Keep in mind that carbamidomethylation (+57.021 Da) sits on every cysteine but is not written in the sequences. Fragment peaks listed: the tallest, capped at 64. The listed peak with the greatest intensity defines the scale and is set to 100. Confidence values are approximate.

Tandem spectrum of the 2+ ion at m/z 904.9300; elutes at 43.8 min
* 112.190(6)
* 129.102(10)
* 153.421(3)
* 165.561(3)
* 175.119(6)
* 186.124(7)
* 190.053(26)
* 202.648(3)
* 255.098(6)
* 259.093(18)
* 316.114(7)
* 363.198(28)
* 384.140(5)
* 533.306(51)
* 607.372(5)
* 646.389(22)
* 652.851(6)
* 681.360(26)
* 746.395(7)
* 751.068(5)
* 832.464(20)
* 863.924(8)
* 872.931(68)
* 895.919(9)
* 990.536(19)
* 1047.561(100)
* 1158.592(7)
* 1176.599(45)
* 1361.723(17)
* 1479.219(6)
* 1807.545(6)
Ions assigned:
175.119 y1
363.198 y3
533.306 y5
646.389 y6
832.464 y7
990.536 y9
1047.561 y10
1176.599 y11
652.851 y12++
1361.723 y13
681.360 y13++
190.053 b1
1158.592 y11-H2O
255.098 b2-CH4SO
384.140 b3-CH4SO
872.931 precursor-CH4SO++
895.919 precursor-H2O++
186.124 int GK
259.093 int EE
316.114 int EEG
Candidates, best first:
1. [Acetyl]-M[Oxidation]EEGKEGGTWLGISTR (firm)
Modified residues: acetylation on the N-terminus and oxidation on M1
Calculated mass: 1807.8411 Da
Precursor mass error: +2.4 ppm
Explained intensity: 89%
Protein's organism: Homo sapiens
Measured neutral mass: 1807.845 Da
Residues whose order the peaks leave open: G8-T9, G12-I13, S14-T15

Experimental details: The sample originates from Homo sapiens. MS2 fragmentation method: HCD.